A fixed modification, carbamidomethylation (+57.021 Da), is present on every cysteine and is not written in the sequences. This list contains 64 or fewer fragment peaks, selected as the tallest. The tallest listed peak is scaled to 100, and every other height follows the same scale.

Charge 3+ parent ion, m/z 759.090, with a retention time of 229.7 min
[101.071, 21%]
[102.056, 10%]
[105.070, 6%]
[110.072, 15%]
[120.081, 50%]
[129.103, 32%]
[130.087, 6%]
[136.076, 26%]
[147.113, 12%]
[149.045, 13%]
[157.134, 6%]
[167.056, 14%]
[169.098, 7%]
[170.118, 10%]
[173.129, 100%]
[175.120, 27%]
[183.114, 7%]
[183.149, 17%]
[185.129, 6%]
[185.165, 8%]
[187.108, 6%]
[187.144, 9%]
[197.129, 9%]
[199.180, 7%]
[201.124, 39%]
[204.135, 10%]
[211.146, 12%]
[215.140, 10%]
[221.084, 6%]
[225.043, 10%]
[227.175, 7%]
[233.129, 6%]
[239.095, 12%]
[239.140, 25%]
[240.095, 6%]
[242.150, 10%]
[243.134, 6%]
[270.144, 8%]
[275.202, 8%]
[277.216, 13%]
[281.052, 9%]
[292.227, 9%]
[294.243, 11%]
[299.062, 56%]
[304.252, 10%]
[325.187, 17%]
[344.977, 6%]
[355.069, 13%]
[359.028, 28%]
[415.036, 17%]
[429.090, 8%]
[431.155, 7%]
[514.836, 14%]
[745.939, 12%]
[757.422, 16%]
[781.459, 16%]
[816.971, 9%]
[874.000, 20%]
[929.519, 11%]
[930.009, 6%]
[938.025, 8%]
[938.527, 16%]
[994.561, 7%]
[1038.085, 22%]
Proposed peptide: TVSLQNAAAIYDLLSITLGRR
How sure: good, 90%
Calculated monoisotopic mass: 2274.2696 Da
Source protein: Tetratricopeptide repeat protein 7A (TTC7A, Q9ULT0)
Organism: Homo sapiens
Fragment matches: 175.120 is y1; 514.836 is y9++; 745.939 is y13++; 781.459 is y14++; 816.971 is y15++; 874.000 is y16++; 938.025 is y17++; 994.561 is y18++; 1038.085 is y19++; 201.124 is b2; 929.519 is y17-NH3++; 183.114 is b2-H2O; 270.144 is b3-H2O; 173.129 is a2; 101.071 is Q immonium; 136.076 is Y immonium; 938.527 is y17++ 13C

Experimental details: Organism: Homo sapiens. Proteins were proteolysed with trypsin. Spectra were acquired by HCD fragmentation.